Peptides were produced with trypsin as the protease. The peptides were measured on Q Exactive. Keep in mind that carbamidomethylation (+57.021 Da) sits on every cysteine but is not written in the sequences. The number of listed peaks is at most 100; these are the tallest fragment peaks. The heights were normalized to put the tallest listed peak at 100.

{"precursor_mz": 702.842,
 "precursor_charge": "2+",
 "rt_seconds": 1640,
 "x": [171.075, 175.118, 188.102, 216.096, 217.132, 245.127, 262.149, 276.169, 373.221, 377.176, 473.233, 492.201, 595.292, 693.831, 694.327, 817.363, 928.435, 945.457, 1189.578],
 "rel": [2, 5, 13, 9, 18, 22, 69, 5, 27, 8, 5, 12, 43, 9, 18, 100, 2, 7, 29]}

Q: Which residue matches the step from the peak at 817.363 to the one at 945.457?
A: The separation is 128.094, consistent with lysine (K) at residue mass 128.095.

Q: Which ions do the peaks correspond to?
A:
175.118 y1
188.102 a2
216.096 b2
217.132 PF-CO internal
245.127 PF internal
262.149 y2
276.169 FK internal
373.221 PFK internal
377.176 y3
473.233 y8++
492.201 y4
595.292 y10++
693.831 precursor-H2O++
694.327 precursor-NH3++
817.363 y7
928.435 y8-NH3
945.457 y8
1189.578 y10

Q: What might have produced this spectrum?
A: NTPFKPLDDDSR
Estimated confidence: 99%
Lower-ranked matches: none found